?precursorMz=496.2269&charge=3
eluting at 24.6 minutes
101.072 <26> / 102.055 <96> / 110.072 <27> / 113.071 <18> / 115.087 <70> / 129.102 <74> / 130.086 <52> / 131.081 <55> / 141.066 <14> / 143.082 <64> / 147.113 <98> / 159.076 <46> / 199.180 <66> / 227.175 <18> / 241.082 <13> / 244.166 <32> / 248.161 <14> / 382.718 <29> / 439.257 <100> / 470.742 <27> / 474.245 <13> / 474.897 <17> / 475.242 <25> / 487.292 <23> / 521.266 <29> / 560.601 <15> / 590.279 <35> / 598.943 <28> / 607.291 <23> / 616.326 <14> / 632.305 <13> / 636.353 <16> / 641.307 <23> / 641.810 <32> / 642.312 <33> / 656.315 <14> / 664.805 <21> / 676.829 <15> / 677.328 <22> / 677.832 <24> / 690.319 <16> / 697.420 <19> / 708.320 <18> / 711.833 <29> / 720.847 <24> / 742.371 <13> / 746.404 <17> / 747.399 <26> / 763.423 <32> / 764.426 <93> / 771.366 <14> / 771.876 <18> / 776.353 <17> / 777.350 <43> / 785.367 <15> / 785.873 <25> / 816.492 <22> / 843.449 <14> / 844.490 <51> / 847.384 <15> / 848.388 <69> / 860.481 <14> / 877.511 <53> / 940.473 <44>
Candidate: ASN[+0.9840]GDTPTHEDLTK
Confidence in the match: 0.99
Close rivals: none
Calculated monoisotopic mass: 1485.6583 Da; Error: +0.4 ppm; Explained intensity: 31%; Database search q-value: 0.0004; Source protein: Protein 4.1 (Epb41, P48193); Residues: 57-70; Protein's organism: Mus musculus; Precursor neutral mass: 1485.659 Da; Residues whose order the peaks leave open: G4-D5, P7-T8, H9-L12
Peak identities:
* 102.055 = imm(E)
* 110.072 = imm(H)
* 129.102 = y1-H2O
* 130.086 = y1-NH3
* 131.081 = a2
* 141.066 = b2-H2O
* 147.113 = y1
* 159.076 = b2
* 248.161 = y2
* 470.742 = y8^2
* 521.266 = y9^2
* 607.291 = y11^2
* 664.805 = y12^2
* 708.320 = y13^2
* 742.371 = y6
* 940.473 = y8

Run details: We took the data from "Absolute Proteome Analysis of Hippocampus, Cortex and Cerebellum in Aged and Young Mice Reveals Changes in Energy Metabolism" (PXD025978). Sample organism: Mus musculus. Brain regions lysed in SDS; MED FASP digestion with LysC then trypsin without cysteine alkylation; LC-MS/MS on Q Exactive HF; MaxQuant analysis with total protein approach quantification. Recorded for this sample: strain: C57BL/10J; extract: SDS lysate, MED FASP LysC and trypsin digest. For digestion, trypsin was used. For these measurements the instrument was Q Exactive HF and fragmentation was done by HCD.